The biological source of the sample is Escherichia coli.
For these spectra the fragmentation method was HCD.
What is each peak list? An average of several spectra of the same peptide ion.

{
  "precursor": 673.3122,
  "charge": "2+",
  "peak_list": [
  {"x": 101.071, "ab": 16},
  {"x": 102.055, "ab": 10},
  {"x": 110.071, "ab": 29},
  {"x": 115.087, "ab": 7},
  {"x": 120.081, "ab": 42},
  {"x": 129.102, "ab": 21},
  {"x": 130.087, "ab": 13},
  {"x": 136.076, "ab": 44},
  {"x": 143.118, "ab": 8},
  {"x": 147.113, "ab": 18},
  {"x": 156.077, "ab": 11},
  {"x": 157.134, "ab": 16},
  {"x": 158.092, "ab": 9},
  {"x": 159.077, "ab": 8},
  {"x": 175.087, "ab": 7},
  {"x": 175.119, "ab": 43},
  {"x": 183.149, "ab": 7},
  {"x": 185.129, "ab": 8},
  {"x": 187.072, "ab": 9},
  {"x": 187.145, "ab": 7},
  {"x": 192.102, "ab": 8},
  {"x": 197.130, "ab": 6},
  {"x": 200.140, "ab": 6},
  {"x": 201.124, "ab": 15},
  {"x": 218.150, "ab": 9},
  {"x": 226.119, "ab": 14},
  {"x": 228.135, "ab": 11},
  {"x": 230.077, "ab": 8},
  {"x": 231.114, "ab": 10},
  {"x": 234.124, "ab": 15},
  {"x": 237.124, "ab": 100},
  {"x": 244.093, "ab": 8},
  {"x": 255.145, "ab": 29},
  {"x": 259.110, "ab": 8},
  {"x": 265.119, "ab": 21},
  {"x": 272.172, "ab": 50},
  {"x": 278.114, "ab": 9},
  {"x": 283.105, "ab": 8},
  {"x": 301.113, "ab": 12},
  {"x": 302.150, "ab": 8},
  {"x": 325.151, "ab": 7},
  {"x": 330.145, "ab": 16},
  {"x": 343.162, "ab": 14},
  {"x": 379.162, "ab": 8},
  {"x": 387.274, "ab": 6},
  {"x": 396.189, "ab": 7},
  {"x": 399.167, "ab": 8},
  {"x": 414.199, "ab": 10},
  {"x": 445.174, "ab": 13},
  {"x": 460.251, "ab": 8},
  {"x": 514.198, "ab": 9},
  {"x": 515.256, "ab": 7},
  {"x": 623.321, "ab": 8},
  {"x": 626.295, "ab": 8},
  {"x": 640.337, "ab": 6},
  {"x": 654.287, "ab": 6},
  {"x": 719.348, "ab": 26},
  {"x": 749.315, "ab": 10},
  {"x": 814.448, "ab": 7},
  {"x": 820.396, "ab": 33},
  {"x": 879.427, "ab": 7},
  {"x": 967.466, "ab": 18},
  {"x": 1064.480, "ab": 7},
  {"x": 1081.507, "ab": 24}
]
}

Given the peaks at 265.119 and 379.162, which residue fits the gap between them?
Between the peaks lies a gap of 114.043, matching asparagine (N), for which the residue mass is 114.043.

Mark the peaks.
y1 175.119, y2 272.172, y4 515.256, y6 719.348, y7 820.396, y8 967.466, y9 1081.507, b2 265.119, b3 379.162, y1-NH3 158.092, y2-NH3 255.145, y9-NH3 1064.480, a2 237.124, TG internal 159.077, NE internal 244.093, YN internal 278.114, Imm-E 102.055, Imm-F 120.081, Imm-Y 136.076

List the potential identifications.
TYNFTGFNEPR (99%)

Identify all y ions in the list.
y1, y2, y4, y6, y7, y8 and y9.